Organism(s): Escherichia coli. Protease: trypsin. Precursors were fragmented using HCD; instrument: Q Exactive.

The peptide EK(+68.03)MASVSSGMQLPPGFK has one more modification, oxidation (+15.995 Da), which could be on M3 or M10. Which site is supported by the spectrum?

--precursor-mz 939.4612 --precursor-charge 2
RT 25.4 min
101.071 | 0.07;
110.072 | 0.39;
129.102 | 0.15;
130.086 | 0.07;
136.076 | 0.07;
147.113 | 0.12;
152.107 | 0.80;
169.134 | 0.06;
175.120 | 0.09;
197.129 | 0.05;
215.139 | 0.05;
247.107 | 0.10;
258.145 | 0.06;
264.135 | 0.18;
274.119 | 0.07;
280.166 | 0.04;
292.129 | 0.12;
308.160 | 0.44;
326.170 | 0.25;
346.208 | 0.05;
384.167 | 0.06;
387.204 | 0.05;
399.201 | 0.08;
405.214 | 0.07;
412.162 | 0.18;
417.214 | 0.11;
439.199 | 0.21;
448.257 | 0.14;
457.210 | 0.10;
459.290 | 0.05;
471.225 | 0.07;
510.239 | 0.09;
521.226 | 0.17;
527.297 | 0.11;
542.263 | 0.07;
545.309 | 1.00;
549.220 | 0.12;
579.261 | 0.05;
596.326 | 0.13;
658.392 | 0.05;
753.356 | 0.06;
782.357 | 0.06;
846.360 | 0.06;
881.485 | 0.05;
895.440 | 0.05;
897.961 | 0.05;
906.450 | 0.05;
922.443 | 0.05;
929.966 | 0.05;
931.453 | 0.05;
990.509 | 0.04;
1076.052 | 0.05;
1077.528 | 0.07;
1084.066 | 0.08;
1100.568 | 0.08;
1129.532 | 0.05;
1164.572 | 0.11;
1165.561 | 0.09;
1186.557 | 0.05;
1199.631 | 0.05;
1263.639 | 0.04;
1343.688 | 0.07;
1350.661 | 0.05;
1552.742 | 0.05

b(3) at 457.210, y(10) at 1077.528 and y(11) at 1164.572 will fit M10 but will not fit M3. Position of the modification: M10. Written out: EK(+68.03)MASVSSGM(+15.99)QLPPGFK.

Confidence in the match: secure, 99%
Ions assigned:
101.07: immonium Q
129.10: y(1)-H2O
130.09: y(1)-NH3
147.11: y(1)
258.15: internal ASV
308.16: b(2)-H2O
326.17: b(2)
399.20: internal PPGF
439.20: b(3)-H2O
448.26: y(4)
457.21: b(3)
510.24: b(4)-H2O
545.31: y(5)
658.39: y(6)
990.51: y(9)
1077.53: y(10)
1100.57: y(11)-CH4SO
1164.57: y(11)
1263.64: y(12)
1350.66: y(13)
1552.74: y(15)